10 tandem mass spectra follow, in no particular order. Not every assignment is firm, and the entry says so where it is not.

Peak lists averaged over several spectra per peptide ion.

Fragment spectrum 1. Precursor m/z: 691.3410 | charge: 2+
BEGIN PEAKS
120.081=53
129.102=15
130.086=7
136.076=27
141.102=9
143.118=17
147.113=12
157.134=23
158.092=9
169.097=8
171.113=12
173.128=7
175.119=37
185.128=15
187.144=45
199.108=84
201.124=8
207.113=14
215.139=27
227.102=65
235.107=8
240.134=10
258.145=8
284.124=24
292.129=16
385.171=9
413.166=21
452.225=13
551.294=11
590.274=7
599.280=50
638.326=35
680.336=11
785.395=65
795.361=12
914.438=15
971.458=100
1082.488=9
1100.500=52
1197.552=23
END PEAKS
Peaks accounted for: [(175.119, "y1"), (452.225, "y3"), (551.294, "y4"), (638.326, "y5"), (785.395, "y6"), (914.438, "y7"), (971.458, "y8"), (1100.500, "y9"), (1197.552, "y10"), (599.280, "y10++"), (185.128, "b2"), (158.092, "y1-NH3"), (1082.488, "y9-H2O"), (590.274, "y10-H2O++"), (157.134, "a2"), (141.102, "internal-AP-CO"), (169.097, "internal-AP"), (199.108, "internal-PE-CO"), (207.113, "internal-FS-CO"), (227.102, "internal-PE"), (235.107, "internal-FS"), (284.124, "internal-PEG"), (413.166, "internal-PEGE"), (120.081, "immonium F"), (136.076, "immonium Y")]
Interpretation: IAPEGEFSVNYR
ID confidence: near certain
Other contenders: none
Modifications: none
Molecular formula: C62H92N16O20
Monoisotopic mass: 1380.6674 Da
Intensity explained: 78%
Bond coverage: 9 of 11
Species: Escherichia coli

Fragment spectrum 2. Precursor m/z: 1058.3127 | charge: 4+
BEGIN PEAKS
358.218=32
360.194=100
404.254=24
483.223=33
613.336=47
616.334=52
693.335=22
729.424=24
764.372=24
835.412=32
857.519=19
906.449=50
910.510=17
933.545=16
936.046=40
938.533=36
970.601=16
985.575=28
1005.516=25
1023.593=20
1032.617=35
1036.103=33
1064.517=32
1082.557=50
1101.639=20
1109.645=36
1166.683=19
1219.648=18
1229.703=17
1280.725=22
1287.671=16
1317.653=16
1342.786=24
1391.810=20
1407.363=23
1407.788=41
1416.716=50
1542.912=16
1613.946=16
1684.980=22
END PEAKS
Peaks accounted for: [(404.254, "y4"), (616.334, "y6"), (729.424, "y7"), (857.519, "y8"), (970.601, "y9"), (1101.639, "y10"), (1229.703, "y11"), (1342.786, "y12"), (1542.912, "y14"), (1613.946, "y15"), (936.046, "y18++"), (985.575, "y19++"), (1036.103, "y20++"), (1109.645, "y21++"), (1407.788, "y27++"), (358.218, "b3"), (1287.671, "b12"), (1416.716, "b13")]
Interpretation: IMLVAQKEASTDEPGVN(+0.98)DLFTVGTVASILQMLKLPDGTVK
ID confidence: very likely
Other contenders: none
Modifications: deamidation on N17
Molecular formula: C187H313N45O61S2
Monoisotopic mass: 4229.2215 Da
Intensity explained: 43%
Bond coverage: 17 of 39
Species: Escherichia coli

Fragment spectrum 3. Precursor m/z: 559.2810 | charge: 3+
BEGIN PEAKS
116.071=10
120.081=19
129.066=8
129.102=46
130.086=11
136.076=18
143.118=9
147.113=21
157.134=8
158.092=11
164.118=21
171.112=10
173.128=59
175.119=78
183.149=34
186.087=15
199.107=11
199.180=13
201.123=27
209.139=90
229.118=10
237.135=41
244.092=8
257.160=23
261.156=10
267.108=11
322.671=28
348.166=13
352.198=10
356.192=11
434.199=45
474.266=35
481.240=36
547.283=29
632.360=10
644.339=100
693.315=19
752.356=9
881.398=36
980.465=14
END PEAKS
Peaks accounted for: [(175.119, "y1"), (434.199, "y4"), (547.283, "y5"), (644.339, "y6"), (322.671, "y6++"), (352.198, "b3"), (481.240, "b4"), (693.315, "b6"), (158.092, "y1-NH3")]
Interpretation: ITHEPDPEIPLGSN(+0.98)R
ID confidence: near certain
Other contenders: none
Modifications: deamidation on N14
Molecular formula: C72H114N20O26
Monoisotopic mass: 1674.8213 Da
Intensity explained: 35%
Bond coverage: 7 of 14
Species: Escherichia coli

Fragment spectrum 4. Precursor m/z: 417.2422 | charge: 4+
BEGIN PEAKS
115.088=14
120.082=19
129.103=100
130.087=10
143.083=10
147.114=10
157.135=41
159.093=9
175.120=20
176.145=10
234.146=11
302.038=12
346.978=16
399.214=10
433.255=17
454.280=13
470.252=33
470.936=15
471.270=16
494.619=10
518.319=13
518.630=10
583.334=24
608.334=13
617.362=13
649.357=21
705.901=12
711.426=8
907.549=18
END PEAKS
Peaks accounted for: [(175.120, "y1"), (399.214, "y3"), (470.252, "y4"), (583.334, "y5"), (711.426, "y6"), (907.549, "y8"), (454.280, "y8++"), (518.319, "y9++"), (649.357, "y11++"), (705.901, "y12++"), (470.936, "y12+++"), (494.619, "y13+++"), (617.362, "y11-CH4SO++"), (157.135, "a2"), (115.088, "internal-AA-CO"), (143.083, "internal-AA"), (471.270, "y12+++ isotope")]
Interpretation: IAALM(+15.99)DKPVKLASHR
ID confidence: near certain
Other contenders: none
Modifications: oxidation on M5
Molecular formula: C73H128N22O20S
Monoisotopic mass: 1664.9396 Da
Intensity explained: 55%
Bond coverage: 10 of 14
Species: Escherichia coli

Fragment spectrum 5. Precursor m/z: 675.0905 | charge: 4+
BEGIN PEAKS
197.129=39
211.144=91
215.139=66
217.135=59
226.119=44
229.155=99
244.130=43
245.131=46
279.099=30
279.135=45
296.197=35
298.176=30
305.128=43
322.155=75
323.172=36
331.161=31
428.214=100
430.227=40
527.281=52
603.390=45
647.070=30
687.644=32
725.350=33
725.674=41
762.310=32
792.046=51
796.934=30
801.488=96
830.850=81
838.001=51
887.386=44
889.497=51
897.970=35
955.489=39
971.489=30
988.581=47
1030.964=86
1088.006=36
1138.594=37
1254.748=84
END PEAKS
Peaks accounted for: [(762.310, "y13++"), (830.850, "y14++"), (887.386, "y15++"), (1030.964, "y18++"), (687.644, "y18+++"), (725.350, "y19+++"), (792.046, "y21+++"), (211.144, "b2"), (298.176, "internal-PLS"), (725.674, "y19+++ isotope")]
Interpretation: IPLSLISSLLHEDSDNDRDEGMLK
ID confidence: very likely
Other contenders: none
Modifications: none
Molecular formula: C114H189N31O42S
Monoisotopic mass: 2696.3327 Da
Intensity explained: 26%
Bond coverage: 7 of 23

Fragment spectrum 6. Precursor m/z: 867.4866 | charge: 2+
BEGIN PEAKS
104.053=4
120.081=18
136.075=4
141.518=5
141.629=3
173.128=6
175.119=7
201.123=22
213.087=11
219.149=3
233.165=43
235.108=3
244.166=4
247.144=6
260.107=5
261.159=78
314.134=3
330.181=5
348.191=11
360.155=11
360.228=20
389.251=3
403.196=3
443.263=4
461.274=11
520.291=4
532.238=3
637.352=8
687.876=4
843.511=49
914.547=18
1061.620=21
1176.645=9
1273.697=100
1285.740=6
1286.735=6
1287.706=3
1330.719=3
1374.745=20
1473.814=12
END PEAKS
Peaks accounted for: [(175.119, "y1"), (389.251, "y3"), (520.291, "y4"), (843.511, "y7"), (914.547, "y8"), (1061.620, "y9"), (1176.645, "y10"), (1273.697, "y11"), (637.352, "y11++"), (1374.745, "y12"), (687.876, "y12++"), (1473.814, "y13"), (261.159, "b2"), (360.228, "b3"), (461.274, "b4"), (443.263, "b4-H2O"), (233.165, "a2"), (173.128, "internal-VT-CO"), (201.123, "internal-VT"), (213.087, "internal-PD"), (219.149, "internal-FV-CO"), (247.144, "internal-FV"), (314.134, "internal-TPD"), (330.181, "internal-FVT-H2O"), (348.191, "internal-FVT"), (360.155, "internal-PDF"), (104.053, "immonium M"), (120.081, "immonium F")]
Interpretation: IFVTPDFAPLLMTIR
ID confidence: near certain
Other contenders: none
Modifications: none
Molecular formula: C83H132N18O20S
Monoisotopic mass: 1732.9586 Da
Intensity explained: 91%
Bond coverage: 10 of 14

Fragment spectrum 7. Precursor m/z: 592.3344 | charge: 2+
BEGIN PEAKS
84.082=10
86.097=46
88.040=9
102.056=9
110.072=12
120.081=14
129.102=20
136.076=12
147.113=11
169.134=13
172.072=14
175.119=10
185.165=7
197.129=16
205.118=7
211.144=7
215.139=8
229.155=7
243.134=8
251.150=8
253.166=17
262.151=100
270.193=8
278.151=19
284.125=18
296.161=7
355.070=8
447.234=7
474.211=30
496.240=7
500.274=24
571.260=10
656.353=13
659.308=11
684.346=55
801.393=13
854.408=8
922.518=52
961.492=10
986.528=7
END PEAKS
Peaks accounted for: [(175.119, "y1"), (262.151, "y2"), (801.393, "y7"), (270.193, "b2"), (922.518, "b8"), (278.151, "y5-H2O++"), (253.166, "b2-NH3"), (86.097, "immonium L/I"), (88.040, "immonium D")]
Interpretation: IRIPMVPDSR
ID confidence: very likely
Other contenders: none
Modifications: none
Molecular formula: C51H90N16O14S
Monoisotopic mass: 1182.6543 Da
Intensity explained: 41%
Bond coverage: 4 of 9
Species: Escherichia coli

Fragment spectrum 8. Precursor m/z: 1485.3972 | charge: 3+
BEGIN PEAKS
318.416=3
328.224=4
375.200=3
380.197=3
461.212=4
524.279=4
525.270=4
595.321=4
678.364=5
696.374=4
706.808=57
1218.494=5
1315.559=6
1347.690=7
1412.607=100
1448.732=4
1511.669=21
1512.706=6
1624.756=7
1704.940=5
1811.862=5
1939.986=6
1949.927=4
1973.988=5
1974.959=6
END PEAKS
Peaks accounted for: [(461.212, "y4"), (1218.494, "y10"), (1315.559, "y11"), (1412.607, "y12"), (706.808, "y12++"), (1511.669, "y13"), (1624.756, "y14"), (328.224, "b3"), (380.197, "internal-PPGQ"), (524.279, "internal-PGQQL"), (525.270, "internal-PIAQD"), (595.321, "internal-PGQQLA")]
Interpretation: ILTVPIAQDQVGMYYQQPGQQLATWIVPPGQYFMMGDNR
ID confidence: toss-up
Other contenders: none

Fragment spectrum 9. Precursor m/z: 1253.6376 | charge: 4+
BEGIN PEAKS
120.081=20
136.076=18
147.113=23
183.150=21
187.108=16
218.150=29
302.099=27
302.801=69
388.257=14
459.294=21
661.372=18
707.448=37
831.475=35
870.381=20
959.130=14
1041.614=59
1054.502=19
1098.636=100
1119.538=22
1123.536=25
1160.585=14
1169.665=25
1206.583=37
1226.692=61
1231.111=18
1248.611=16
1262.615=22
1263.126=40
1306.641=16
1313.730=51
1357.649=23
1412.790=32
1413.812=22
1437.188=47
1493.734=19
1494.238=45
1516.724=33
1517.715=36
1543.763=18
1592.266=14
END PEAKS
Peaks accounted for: [(147.113, "y1"), (218.150, "y2"), (388.257, "y4"), (459.294, "y5"), (661.372, "y7"), (831.475, "y9"), (1041.614, "y11"), (1098.636, "y12"), (1169.665, "y13"), (1226.692, "y14"), (1313.730, "y15"), (1412.790, "y16"), (870.381, "b8"), (1054.502, "b10"), (1516.724, "b14"), (1206.583, "b23++"), (1263.126, "b24++"), (1306.641, "b25++"), (1494.238, "b28++"), (1543.763, "b29++"), (1123.536, "b11-H2O"), (183.150, "a2"), (187.108, "internal-VS"), (302.099, "internal-GED"), (120.081, "immonium F"), (1413.812, "y16 isotope"), (1517.715, "b14 isotope")]
Interpretation: IPDNISDDLASIFDPFGN(+0.98)AVHTALSFDLVGEDVLVSGAGPIGIMAAAVAK
ID confidence: very likely
Other contenders: none
Modifications: deamidation on N18
Molecular formula: C225H352N54O73S
Monoisotopic mass: 5010.5212 Da
Intensity explained: 72%
Bond coverage: 20 of 49

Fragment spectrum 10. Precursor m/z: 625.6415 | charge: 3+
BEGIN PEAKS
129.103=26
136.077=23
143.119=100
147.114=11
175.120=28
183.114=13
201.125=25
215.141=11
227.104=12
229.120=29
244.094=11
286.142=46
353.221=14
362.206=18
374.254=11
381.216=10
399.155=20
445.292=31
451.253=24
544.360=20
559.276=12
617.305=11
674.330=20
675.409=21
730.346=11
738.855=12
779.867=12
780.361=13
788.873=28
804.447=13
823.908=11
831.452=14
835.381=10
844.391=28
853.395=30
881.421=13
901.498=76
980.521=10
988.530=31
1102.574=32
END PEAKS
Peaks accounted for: [(175.120, "y1"), (374.254, "y3"), (445.292, "y4"), (544.360, "y5"), (804.447, "y7"), (901.498, "y8"), (451.253, "y8++"), (988.530, "y9"), (1102.574, "y10"), (674.330, "y12++"), (738.855, "y13++"), (823.908, "y15++"), (881.421, "y16++"), (229.120, "b2"), (286.142, "b3"), (730.346, "y13-NH3++"), (381.216, "b4-H2O"), (201.125, "a2"), (227.104, "internal-PE"), (244.094, "internal-EN")]
Interpretation: IDGLENMNSPEMVAAKR
ID confidence: near certain
Other contenders: none
Modifications: none
Molecular formula: C77H131N23O27S2
Monoisotopic mass: 1873.9026 Da
Intensity explained: 52%
Bond coverage: 13 of 16
Species: Escherichia coli

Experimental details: The sample was obtained from Escherichia coli. Frag. method: HCD.